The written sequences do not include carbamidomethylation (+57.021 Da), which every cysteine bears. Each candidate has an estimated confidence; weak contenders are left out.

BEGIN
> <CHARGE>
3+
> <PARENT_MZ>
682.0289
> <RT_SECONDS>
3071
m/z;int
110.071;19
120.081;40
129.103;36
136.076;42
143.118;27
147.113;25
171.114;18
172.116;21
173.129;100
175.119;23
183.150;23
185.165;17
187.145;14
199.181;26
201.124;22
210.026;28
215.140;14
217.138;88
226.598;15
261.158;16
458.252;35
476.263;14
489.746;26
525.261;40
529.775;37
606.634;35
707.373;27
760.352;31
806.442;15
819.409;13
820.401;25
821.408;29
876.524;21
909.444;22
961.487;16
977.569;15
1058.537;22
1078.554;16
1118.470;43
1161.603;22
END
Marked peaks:
immonium Y: 136.076
y1: 175.119
a2: 199.181
y3: 458.252
y8²⁺: 529.775
y15³⁺: 606.634
y15²⁺: 909.444
y7: 961.487
y8: 1058.537
Rank 1: LLPPTDSYVPPYKDPWR [0.90]
Modifications: none | Theoretical neutral mass: 2043.0466 Da | Mass error: +8.9 ppm | Share of listed intensity explained: 23% | Bonds covered: 5 of 16 | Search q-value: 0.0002 | Neutral mass: 2043.065 Da

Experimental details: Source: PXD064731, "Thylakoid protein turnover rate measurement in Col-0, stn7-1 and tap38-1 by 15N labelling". This sample is of Arabidopsis thaliana origin. The study asks how state transitions affect thylakoid protein turnover in Arabidopsis. In vivo 15N labelling was used to measure turnover rates in wild type Col-0 and in stn7-1 and tap38-1 knockout mutants, which are locked in State I and State II respectively. Only two wild-type runs, at labelling time points T0 and T1, are present here. Thylakoid proteins reduced (TCEP), alkylated (iodoacetamide), trypsin in-solution digest, C18 desalting; nano-LC (Ultimate 3000, PepMap C18) on Orbitrap Exploris 240 with a long acetonitrile gradient; 15N metabolic labelling for turnover. Sample conditions: strain: Col-0; genotype: wild type; treatment: 15N metabolic labelling. The sample was digested using trypsin. Instrument = Orbitrap Exploris 240; fragmentation = HCD.